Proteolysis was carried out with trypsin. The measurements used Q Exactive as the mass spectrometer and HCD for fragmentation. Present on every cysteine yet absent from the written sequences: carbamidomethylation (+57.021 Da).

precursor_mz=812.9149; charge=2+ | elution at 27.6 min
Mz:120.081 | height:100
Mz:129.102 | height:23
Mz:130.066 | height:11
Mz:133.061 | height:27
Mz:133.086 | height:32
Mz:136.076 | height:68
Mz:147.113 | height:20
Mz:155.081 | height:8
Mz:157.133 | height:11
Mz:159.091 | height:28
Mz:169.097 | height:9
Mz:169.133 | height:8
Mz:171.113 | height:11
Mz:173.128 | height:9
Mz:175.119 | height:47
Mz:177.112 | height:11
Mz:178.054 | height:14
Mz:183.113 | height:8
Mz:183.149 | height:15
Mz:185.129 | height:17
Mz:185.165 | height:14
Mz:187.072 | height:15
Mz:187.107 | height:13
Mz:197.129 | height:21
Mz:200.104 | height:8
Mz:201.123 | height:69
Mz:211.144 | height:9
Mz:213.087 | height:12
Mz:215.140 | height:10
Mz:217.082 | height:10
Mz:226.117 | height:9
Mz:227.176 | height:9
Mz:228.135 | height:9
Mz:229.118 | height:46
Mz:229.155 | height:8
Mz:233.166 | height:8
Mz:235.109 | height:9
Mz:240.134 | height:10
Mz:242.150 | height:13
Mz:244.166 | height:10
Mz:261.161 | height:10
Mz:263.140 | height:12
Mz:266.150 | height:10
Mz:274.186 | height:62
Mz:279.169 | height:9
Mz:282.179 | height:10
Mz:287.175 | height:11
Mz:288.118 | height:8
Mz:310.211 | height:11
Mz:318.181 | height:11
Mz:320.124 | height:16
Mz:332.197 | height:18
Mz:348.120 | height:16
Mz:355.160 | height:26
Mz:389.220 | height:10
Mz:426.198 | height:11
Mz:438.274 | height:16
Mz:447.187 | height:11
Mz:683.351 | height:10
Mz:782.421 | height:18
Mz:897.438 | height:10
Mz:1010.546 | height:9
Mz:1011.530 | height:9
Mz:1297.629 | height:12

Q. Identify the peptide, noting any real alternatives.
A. DLVSEALDVFFDVR
Reliability: 0.99

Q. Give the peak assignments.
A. F immonium at 120.081; y1+ at 175.119; a2+ at 201.123; b2+ at 229.118; y2+ at 274.186; int SEA at 288.118; y3+ at 389.220; y5+ at 683.351; y6+ at 782.421; y7+ at 897.438; y8+ at 1010.546; y11+ at 1297.629